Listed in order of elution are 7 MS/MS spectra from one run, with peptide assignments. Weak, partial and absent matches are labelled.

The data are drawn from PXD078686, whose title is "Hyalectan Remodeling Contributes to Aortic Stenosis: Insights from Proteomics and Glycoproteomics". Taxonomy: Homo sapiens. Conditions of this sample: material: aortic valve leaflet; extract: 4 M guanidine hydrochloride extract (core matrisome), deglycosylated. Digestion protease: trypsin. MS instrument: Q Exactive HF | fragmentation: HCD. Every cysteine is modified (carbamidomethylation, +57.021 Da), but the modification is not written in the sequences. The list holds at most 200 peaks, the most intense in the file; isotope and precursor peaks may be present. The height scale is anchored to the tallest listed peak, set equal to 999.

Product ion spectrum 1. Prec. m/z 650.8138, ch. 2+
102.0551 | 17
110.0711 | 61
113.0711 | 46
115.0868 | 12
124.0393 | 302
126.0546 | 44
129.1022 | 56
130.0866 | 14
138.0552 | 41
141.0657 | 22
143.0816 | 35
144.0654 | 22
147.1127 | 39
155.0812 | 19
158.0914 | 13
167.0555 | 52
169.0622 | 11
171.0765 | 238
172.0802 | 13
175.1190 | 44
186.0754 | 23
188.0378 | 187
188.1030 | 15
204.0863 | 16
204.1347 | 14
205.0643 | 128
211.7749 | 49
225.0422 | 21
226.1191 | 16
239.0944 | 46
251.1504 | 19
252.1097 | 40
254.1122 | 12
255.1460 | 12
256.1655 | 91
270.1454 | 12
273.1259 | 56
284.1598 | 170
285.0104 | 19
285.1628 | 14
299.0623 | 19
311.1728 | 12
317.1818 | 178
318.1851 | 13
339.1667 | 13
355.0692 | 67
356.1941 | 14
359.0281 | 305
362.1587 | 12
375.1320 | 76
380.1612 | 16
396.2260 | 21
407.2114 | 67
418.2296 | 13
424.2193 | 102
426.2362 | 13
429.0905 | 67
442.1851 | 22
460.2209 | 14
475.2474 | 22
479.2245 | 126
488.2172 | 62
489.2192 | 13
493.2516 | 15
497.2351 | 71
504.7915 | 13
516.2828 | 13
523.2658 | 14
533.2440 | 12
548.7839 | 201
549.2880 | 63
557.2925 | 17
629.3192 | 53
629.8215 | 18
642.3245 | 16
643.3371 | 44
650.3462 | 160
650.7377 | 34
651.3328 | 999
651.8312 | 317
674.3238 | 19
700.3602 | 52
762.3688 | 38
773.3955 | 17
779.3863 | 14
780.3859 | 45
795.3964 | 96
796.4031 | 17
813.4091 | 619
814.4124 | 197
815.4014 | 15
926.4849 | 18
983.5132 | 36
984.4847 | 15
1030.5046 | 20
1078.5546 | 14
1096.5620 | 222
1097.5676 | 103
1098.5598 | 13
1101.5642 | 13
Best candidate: GM(ox)P(ox)GLP(ox)GPAGTP(ox)GK (prob. 0.90)
Formula: C54H89N15O20S
Monoisotopic mass: 1299.6129 Da
Bond coverage: 11 of 13
Protein: Collagen alpha-2(V) chain (COL5A2, P05997)
Stretches of unproven order: G1-M2, P8-A9
Matched peaks:
813.4091,y9
1096.5620,y12
548.7839,y12(2+)
814.4124,y9 iso1
317.1818,y3
284.1598,internal P(ox)GL
205.0643,b2
1097.5676,y12 iso1
424.2193,b5-64
795.3964,y9-18
375.1320,b4
497.2351,internal P(ox)GPAGT
407.2114,y9(2+)
549.2880,y12(2+) iso1
488.2172,b5
129.1022,y1-18
700.3602,y8
643.3371,y7
147.1127,y1
983.5132,y11
141.0657,b2-64
475.2474,y5
926.4849,y10
796.4031,y9-18 iso1
226.1191,internal GPA
204.1347,y2
1078.5546,y12-18
285.1628,internal P(ox)GL iso1
130.0866,y1-17
460.2209,a5
318.1851,y3 iso1
418.2296,y4
489.2192,b5 iso1
339.1667,internal P(ox)GPA
254.1122,b3-64

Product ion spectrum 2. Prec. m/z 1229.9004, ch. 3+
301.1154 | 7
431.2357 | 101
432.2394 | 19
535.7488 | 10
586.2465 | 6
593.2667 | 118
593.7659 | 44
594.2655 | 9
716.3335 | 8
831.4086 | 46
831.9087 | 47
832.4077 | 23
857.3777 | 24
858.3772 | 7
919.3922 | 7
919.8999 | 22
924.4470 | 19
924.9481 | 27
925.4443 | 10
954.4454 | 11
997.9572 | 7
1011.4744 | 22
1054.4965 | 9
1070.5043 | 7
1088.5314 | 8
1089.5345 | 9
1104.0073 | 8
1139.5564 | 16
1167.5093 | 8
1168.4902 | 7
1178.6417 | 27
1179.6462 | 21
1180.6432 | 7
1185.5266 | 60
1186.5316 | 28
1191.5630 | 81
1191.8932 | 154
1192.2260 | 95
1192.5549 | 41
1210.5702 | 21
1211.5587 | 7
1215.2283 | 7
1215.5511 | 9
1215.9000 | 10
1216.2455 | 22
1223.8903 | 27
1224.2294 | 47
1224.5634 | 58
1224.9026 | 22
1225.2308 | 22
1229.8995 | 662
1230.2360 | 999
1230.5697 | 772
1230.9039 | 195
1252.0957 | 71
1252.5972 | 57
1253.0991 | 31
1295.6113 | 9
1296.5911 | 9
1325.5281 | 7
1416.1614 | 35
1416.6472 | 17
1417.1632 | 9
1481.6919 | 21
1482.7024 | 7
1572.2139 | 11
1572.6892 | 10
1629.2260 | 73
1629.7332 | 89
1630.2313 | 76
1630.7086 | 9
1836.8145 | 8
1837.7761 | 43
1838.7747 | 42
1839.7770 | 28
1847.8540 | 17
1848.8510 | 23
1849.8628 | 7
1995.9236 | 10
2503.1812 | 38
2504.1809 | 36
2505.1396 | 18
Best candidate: DGAVGERGDRGDP(ox)GPAGLP(ox)GSQGAP(ox)GTP(ox)GPVGAP(ox)GDAGQR (prob. 0.30)
Matched peaks:
1230.2360,precursor(3+) iso1
1230.5697,precursor(3+) iso2
1229.8995,precursor(3+)
1230.9039,precursor(3+) iso3
1191.8932,y39(3+) iso1
593.2667,b12(2+)
431.2357,y4
1192.2260,y39(3+) iso2
1629.7332,b36(2+) iso1
1191.5630,y39(3+)
1630.2313,b36(2+) iso2
1629.2260,b36(2+)
1252.0957,y28(2+)
1185.5266,b12
1224.5634,precursor-18(3+) iso2
1252.5972,y28(2+) iso1
1224.2294,precursor-18(3+) iso1
593.7659,b12(2+) iso1
1192.5549,y39(3+) iso3
2503.1812,y28
2504.1809,y28 iso1
1416.1614,y31(2+)
1253.0991,y28(2+) iso2
1186.5316,b12 iso1
1223.8903,precursor-18(3+)
857.3777,b9
1224.9026,precursor-18(3+) iso3
1210.5702,y13
1481.6919,y16
432.2394,y4 iso1
535.7488,b11(2+)
594.2655,b12(2+) iso2
1054.4965,y23(2+)
716.3335,y7
1104.0073,b24(2+)
1167.5093,b12-18
1482.7024,y16 iso1
1168.4902,b12-17
1070.5043,b11
997.9572,y22(2+)
858.3772,b9 iso1
301.1154,internal GDAG
586.2465,y6-17

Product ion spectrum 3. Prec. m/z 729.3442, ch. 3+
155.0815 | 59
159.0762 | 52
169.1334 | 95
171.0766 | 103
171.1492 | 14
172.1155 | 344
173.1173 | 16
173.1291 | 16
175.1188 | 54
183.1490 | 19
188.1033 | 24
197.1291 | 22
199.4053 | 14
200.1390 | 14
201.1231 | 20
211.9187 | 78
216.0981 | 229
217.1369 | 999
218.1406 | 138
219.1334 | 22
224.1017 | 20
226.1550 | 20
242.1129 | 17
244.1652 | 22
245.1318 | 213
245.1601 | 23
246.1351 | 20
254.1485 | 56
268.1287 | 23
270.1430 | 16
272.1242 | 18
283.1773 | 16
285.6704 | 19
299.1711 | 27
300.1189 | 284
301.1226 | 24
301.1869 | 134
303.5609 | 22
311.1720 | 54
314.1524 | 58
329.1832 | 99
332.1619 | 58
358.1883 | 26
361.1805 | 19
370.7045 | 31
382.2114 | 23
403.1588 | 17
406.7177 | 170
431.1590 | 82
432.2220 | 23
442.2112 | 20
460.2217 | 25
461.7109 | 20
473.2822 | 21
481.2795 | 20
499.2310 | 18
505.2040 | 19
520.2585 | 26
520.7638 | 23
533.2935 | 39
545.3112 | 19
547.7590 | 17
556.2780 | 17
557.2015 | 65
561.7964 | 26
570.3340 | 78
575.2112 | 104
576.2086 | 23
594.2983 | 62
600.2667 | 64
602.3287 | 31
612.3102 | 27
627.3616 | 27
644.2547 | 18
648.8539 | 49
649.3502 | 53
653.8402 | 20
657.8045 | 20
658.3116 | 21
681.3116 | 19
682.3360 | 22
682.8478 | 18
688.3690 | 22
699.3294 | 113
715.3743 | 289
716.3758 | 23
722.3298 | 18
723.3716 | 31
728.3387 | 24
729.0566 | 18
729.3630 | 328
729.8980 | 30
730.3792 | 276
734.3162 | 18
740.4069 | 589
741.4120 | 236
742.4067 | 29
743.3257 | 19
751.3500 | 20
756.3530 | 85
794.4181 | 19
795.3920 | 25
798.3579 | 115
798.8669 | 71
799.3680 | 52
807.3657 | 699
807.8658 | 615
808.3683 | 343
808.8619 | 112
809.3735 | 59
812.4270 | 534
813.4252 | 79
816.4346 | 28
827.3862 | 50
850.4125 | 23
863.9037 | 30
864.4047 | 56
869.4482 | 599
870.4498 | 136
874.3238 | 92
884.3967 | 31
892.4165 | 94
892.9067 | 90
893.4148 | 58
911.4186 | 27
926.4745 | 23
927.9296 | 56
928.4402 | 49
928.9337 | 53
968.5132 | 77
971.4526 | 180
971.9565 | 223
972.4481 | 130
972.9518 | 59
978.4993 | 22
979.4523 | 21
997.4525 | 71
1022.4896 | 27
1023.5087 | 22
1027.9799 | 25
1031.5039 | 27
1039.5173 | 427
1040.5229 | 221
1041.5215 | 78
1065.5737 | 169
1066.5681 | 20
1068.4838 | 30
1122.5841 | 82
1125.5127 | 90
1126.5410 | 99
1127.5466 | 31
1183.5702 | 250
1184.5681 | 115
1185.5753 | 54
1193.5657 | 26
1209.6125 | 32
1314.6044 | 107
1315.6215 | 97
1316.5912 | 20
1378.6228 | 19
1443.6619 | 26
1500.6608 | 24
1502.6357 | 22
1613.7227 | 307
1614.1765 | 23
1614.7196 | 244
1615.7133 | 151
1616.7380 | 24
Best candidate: MISAGLP(ox)GEMGSP(ox)GEP(ox)GPP(ox)GRK (prob. 0.75)
Matched peaks:
217.1369,a2
807.3657,y16(2+)
807.8658,y16(2+) iso1
869.4482,y8
740.4069,y7
1039.5173,y10
808.3683,y16(2+) iso2
1613.7227,y16
300.1189,internal P(ox)GE
1183.5702,y12
1614.7196,y16 iso1
741.4120,y7 iso1
216.0981,internal SAG
971.9565,y20(2+) iso1
1040.5229,y10 iso1
245.1318,b2
971.4526,y20(2+)
1615.7133,y16 iso2
218.1406,a2 iso1
870.4498,y8 iso1
1184.5681,y12 iso1
798.3579,y16-18(2+)
1314.6044,y13
575.2112,internal P(ox)GEMGS
171.0766,internal P(ox)G
1126.5410,y11
329.1832,internal ISAG
892.4165,y18(2+)
431.1590,internal P(ox)GEM
570.3340,y5
1041.5215,y10 iso2
798.8669,y16-18(2+) iso1
594.2983,internal P(ox)GPP(ox)GR
155.0815,internal GP
314.1524,b3-18
332.1619,b3
927.9296,y19(2+)
864.4047,y17(2+) iso1
1185.5753,y12 iso2
159.0762,internal SA
799.3680,y16-18(2+) iso2
370.7045,y7(2+)
723.3716,y7-17
1127.5466,y11 iso1
863.9037,y17(2+)
627.3616,y6
1022.4896,y10-17
1443.6619,y14
520.2585,y10(2+)
1027.9799,y21(2+)
460.2217,b5
1500.6608,y15
301.1226,internal P(ox)GE iso1
520.7638,y10(2+) iso1
926.4745,y9
268.1287,internal P(ox)GP
473.2822,y4
658.3116,y13(2+) iso1
201.1231,internal IS
442.2112,b5-18
246.1351,b2 iso1
657.8045,y13(2+)
285.6704,y5(2+)
722.3298,y14(2+)
173.1291,internal IS-28

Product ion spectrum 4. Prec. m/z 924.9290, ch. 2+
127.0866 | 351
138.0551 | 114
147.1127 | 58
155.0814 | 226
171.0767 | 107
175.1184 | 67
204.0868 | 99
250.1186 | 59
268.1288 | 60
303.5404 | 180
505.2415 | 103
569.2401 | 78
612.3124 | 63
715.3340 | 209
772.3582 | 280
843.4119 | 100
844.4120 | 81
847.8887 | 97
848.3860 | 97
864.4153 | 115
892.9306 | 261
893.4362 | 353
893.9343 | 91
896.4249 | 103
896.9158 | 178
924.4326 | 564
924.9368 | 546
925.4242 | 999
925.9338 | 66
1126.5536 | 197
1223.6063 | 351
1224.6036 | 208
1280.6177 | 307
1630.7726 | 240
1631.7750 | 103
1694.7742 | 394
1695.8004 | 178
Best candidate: GPP(ox)GPM(ox)GPP(ox)GLAGPP(ox)GESGR (prob. 0.45) / GPP(ox)GP(ox)MGPP(ox)GLAGPP(ox)GESGR (prob. 0.20)
Matched peaks (top candidate):
924.9368,precursor(2+)
1694.7742,y18
893.4362,precursor-64(2+) iso1
127.0866,a2
1223.6063,y13
1280.6177,y14
772.3582,y8
892.9306,precursor-64(2+)
1630.7726,y18-64
155.0814,b2
715.3340,y7
1224.6036,y13 iso1
1126.5536,y12
864.4153,y19-64(2+)
171.0767,internal P(ox)G
1631.7750,y18-64 iso1
505.2415,y5
896.4249,y19(2+)
843.4119,y9
848.3860,y18(2+) iso1
847.8887,y18(2+)
893.9343,precursor-64(2+) iso2
844.4120,y9 iso1
569.2401,b6
175.1184,y1
612.3124,y13(2+)
268.1288,b3
250.1186,b3-18

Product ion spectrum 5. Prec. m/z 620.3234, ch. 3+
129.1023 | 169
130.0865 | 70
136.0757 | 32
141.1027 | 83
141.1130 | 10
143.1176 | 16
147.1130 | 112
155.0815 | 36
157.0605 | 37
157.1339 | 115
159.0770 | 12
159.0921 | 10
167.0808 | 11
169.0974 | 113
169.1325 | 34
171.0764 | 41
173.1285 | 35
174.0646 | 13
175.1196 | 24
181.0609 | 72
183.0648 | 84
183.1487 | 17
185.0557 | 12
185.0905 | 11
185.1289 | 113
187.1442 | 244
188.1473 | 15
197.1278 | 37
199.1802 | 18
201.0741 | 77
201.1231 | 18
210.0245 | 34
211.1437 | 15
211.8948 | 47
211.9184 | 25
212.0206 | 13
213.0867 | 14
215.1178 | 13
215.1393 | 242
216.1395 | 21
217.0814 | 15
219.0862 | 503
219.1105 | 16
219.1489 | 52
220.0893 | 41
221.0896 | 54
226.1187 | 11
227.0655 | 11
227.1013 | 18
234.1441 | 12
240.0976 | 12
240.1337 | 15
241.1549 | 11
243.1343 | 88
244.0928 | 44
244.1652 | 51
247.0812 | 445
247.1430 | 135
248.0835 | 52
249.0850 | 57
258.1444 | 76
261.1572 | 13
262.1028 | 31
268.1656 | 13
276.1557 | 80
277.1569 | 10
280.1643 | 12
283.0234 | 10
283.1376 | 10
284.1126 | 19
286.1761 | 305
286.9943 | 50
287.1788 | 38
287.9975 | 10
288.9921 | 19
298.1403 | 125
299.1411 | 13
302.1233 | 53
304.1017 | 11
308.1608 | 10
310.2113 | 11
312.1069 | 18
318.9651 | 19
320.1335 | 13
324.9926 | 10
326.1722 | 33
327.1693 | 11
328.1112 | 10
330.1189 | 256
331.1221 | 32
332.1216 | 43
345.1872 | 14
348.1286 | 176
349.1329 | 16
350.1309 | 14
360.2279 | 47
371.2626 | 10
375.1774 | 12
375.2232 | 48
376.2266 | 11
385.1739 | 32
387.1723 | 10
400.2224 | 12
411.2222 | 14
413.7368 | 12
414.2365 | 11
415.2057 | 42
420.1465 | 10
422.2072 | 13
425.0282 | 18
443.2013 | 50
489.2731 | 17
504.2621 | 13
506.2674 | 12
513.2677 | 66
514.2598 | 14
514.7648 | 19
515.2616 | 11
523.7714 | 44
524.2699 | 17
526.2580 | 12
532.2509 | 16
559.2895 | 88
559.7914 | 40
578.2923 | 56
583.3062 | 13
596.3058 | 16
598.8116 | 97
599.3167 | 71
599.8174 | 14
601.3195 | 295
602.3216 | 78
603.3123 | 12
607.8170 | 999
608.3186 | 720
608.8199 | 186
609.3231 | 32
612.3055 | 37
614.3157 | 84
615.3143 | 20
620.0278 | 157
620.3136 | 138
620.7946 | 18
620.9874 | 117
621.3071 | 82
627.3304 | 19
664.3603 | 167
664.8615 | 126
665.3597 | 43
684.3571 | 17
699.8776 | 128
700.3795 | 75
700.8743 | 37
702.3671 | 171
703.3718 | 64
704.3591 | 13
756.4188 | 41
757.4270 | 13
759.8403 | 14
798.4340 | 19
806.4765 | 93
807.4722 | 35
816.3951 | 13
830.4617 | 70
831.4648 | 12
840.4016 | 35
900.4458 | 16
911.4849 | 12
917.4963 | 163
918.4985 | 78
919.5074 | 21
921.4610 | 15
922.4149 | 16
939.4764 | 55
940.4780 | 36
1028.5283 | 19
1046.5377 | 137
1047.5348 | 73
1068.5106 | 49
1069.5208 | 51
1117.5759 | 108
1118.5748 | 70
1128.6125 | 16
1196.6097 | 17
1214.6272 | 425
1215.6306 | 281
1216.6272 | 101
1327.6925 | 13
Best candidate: N(deam)ETLALPAESKTPEVEK as its M+2 isotope (prob. 0.50) / NETLALPAESKTPEVEK as its M+3 isotope (prob. 0.40)
Protein: Target of Nesh-SH3 (ABI3BP, Q7Z7G0)
Matched peaks (top candidate):
607.8170,y11(2+)
608.3186,y11(2+) iso1
1214.6272,y11
286.1761,internal TLA
601.3195,y5
1215.6306,y11 iso1
608.8199,y11(2+) iso2
702.3671,y6
129.1023,y1-18
664.3603,y12(2+)
917.4963,y8
1046.5377,y9
699.8776,y13(2+)
664.8615,y12(2+) iso1
298.1403,internal PAE
147.1130,y1
1117.5759,y10
1216.6272,y11 iso2
598.8116,y11-18(2+)
559.2895,y10(2+)
614.3157,internal PAESKT
276.1557,y2
602.3216,y5 iso1
918.4985,y8 iso1
258.1444,y2-18
700.3795,y13(2+) iso1
1047.5348,y9 iso1
599.3167,y11-18(2+) iso1
830.4617,y7
130.0865,y1-17
1118.5748,y10 iso1
513.2677,internal PAESK
703.3718,y6 iso1
375.2232,y3
523.7714,y9(2+)
665.3597,y12(2+) iso2
756.4188,y14(2+)
559.7914,y10(2+) iso1
287.1788,internal TLA iso1
326.1722,internal PEV
385.1739,internal PAES
609.3231,y11(2+) iso3
919.5074,y8 iso2
615.3143,internal PAESKT iso1
1028.5283,y9-18
798.4340,y15-17(2+)
514.7648,y9-18(2+)
524.2699,y9(2+) iso1
1196.6097,y11-18
684.3571,y6-18
217.0814,a2
599.8174,y11-18(2+) iso2
411.2222,internal LPAE
268.1656,internal TLA-18
504.2621,y4
583.3062,y5-18
299.1411,internal PAE iso1
831.4648,y7 iso1
414.2365,internal SKTP
515.2616,y9-18(2+) iso1
227.0655,b2-18
376.2266,y3 iso1
328.1112,b3-18
308.1608,internal PEV-18
277.1569,y2 iso1

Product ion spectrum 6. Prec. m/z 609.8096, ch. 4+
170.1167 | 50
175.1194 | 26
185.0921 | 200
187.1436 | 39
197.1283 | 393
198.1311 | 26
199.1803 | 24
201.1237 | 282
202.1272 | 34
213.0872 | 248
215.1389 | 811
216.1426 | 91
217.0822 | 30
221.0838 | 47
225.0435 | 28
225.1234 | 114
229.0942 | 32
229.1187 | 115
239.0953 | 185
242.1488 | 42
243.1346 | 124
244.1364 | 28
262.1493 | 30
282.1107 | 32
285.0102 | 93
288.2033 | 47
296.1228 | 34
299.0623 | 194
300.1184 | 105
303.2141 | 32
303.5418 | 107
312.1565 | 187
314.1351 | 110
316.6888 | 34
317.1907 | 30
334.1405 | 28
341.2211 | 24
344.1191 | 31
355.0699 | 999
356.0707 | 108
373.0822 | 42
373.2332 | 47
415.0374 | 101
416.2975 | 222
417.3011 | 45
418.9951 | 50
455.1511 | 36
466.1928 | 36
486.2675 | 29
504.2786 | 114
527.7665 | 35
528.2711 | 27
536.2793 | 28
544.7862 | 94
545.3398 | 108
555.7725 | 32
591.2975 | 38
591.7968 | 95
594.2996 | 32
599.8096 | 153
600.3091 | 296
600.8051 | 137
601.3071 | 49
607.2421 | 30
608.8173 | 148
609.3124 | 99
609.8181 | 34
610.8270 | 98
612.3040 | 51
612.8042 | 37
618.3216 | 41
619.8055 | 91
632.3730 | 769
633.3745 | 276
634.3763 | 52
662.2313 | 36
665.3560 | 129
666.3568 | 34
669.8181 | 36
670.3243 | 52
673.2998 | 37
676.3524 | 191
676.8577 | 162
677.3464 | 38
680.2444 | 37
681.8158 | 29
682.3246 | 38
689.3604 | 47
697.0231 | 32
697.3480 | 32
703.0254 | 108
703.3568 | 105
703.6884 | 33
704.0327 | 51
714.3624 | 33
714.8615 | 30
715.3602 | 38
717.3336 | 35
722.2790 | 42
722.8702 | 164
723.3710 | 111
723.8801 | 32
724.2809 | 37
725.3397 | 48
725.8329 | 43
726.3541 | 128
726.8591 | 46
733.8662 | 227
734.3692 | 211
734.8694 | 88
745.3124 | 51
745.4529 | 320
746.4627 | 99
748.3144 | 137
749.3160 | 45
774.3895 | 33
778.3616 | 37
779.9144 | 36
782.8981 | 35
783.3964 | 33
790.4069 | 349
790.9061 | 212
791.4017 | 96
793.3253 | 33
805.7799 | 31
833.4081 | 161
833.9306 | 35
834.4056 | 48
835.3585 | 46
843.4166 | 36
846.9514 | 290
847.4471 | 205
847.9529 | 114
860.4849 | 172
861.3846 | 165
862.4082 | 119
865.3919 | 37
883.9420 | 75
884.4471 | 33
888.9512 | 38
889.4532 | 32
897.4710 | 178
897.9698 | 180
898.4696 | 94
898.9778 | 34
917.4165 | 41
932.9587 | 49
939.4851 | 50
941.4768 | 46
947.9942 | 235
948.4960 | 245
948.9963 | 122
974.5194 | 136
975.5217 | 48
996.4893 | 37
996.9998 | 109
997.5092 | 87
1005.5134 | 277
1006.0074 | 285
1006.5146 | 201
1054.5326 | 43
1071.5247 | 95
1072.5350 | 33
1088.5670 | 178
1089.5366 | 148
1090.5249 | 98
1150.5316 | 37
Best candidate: EISPDTTLLDLQNNDISELRK plus a sodium ion in place of a proton (+21.982 Da), site not determined (prob. 0.90)
Protein: Biglycan (BGN, P21810)
Matched peaks:
215.1389,a2
632.3730,y5
790.4069,y13(2+)
745.4529,y6
600.3091,y10-17(2+)
846.9514,y14(2+)
1006.0074,y17(2+) iso1
201.1237,internal IS
1005.5134,y17(2+)
633.3745,y5 iso1
213.0872,internal PD
948.4960,y16(2+) iso1
947.9942,y16(2+)
733.8662,y12(2+)
416.2975,y3
790.9061,y13(2+) iso1
734.3692,y12(2+) iso1
847.4471,y14(2+) iso1
1006.5146,y17(2+) iso2
185.0921,internal SP
312.1565,b3-18
897.9698,y15(2+) iso1
897.4710,y15(2+)
1088.5670,y9
860.4849,y7
599.8096,y10-18(2+)
600.8051,y10-17(2+) iso1
974.5194,y8
665.3560,y11(2+)
243.1346,b2
948.9963,y16(2+) iso2
229.1187,internal DI
225.1234,b2-18
847.9529,y14(2+) iso2
314.1351,internal PDT
996.9998,y17-17(2+)
703.0254,y18(3+)
545.3398,y4
300.1184,internal SPD
703.3568,y18(3+) iso1
746.4627,y6 iso1
791.4017,y13(2+) iso2
1071.5247,y9-17
544.7862,y9(2+)
898.4696,y15(2+) iso2
216.1426,a2 iso1
734.8694,y12(2+) iso2
997.5092,y17-17(2+) iso1
634.3763,y5 iso2
939.4851,y16-17(2+)
601.3071,y10-17(2+) iso2
725.3397,y12-17(2+)
975.5217,y8 iso1
373.2332,y6(2+)
417.3011,y3 iso1
242.1488,internal LQ
888.9512,y15-17(2+)
996.4893,y17-18(2+)
296.1228,internal PDT-18
202.1272,internal IS iso1
898.9778,y15(2+) iso3
316.6888,y5(2+)
1072.5350,y9-17 iso1
703.6884,y18(3+) iso2
282.1107,internal SPD-18
229.0942,internal NN
303.2141,y2
889.4532,y15-17(2+) iso1
344.1191,internal NND
217.0822,internal DT
486.2675,internal SELR
244.1364,b2 iso1
536.2793,y9-17(2+)

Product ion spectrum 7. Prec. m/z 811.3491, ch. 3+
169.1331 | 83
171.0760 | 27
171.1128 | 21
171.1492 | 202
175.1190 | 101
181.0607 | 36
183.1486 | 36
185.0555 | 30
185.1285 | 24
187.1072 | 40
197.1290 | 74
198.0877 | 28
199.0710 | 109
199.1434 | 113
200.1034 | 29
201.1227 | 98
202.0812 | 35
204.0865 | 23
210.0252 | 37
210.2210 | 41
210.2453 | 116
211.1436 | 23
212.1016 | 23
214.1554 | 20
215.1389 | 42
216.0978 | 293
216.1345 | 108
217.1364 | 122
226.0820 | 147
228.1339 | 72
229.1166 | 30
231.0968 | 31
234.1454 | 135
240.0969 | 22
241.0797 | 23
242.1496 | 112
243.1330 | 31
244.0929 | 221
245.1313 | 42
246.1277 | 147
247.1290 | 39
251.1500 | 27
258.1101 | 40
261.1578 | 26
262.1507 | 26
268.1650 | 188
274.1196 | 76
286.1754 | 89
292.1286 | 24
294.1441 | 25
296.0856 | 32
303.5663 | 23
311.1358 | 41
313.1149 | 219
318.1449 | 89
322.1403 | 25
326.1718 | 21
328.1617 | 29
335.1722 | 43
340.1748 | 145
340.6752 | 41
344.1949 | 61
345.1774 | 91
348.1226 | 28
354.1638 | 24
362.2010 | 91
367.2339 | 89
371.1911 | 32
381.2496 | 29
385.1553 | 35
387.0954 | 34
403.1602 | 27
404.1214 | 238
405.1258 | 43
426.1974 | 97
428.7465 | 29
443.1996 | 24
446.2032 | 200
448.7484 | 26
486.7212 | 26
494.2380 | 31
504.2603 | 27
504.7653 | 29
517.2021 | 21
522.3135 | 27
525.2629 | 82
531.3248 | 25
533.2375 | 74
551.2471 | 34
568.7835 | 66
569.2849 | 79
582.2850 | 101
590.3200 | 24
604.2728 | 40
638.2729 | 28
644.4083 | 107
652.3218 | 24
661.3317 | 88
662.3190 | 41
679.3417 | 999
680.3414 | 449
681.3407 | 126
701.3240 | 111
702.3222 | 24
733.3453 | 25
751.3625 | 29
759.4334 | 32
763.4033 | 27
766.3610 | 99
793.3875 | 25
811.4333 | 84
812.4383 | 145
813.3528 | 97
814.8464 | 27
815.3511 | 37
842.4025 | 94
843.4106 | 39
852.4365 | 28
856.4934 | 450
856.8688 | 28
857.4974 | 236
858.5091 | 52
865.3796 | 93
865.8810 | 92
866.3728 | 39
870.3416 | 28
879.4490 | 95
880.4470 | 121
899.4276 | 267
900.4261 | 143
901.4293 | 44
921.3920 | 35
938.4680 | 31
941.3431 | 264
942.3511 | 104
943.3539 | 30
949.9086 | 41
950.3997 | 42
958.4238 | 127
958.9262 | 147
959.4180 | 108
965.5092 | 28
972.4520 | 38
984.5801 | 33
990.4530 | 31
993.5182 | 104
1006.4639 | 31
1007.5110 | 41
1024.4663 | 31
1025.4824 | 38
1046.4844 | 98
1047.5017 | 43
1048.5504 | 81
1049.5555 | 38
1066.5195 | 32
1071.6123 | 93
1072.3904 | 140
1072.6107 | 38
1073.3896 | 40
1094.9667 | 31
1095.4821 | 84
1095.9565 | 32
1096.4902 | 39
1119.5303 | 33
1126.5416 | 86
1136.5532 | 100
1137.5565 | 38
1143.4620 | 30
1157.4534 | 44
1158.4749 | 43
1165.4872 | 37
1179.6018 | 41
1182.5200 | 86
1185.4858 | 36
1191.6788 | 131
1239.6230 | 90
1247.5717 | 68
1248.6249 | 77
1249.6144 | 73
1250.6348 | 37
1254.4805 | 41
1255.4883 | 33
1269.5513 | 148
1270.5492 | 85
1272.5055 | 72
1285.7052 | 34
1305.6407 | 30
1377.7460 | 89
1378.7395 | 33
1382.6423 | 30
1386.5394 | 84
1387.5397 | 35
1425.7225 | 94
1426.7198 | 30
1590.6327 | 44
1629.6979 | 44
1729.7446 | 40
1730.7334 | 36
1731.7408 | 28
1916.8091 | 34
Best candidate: NECLWTDMLSNFGYPGYQSK with a sodium ion in place of a proton (+21.982 Da) (unlocalised) (prob. 0.90)
Protein: Metalloproteinase inhibitor 3 (TIMP3, P35625)
Matched peaks:
679.3417,y6
680.3414,y6 iso1
216.0978,a2
899.4276,y8
941.3431,b7
404.1214,b3
244.0929,b2
446.2032,internal PGYQ
226.0820,b2-18
246.1277,internal CL-28
958.9262,y16(2+) iso1
340.1748,y6(2+)
900.4261,y8 iso1
1072.3904,b8
234.1454,y2
958.4238,y16(2+)
681.3407,y6 iso2
217.1364,internal ML-28
216.1345,y2-18
942.3511,b7 iso1
582.2850,y5
1046.4844,y9
201.1227,internal LS
842.4025,y7
865.3796,y15(2+)
865.8810,y15(2+) iso1
345.1774,y3-17
362.2010,y3
318.1449,internal GYP
661.3317,y6-18
1386.5394,b11
525.2629,y4
274.1196,internal CL
533.2375,internal PGYQS
1272.5055,b10
1247.5717,y11
344.1949,y3-18
1590.6327,b13
901.4293,y8 iso2
405.1258,b3 iso1
245.1313,internal ML
662.3190,y6-17
340.6752,y6(2+) iso1
949.9086,y16-17(2+)
1254.4805,b10-18
1073.3896,b8 iso1
1729.7446,y15
843.4106,y7 iso1
247.1290,internal CL-28 iso1
815.3511,y14(2+) iso1
1185.4858,b9
1730.7334,y15 iso1
1387.5397,b11 iso1
202.0812,internal SN
387.0954,b3-17
1255.4883,b10-18 iso1
1094.9667,y18(2+)
1006.4639,y17-17(2+)
943.3539,b7 iso2
1731.7408,y15 iso2
856.8688,y15-17(2+)
814.8464,y14(2+)
292.1286,internal YQ
517.2021,b4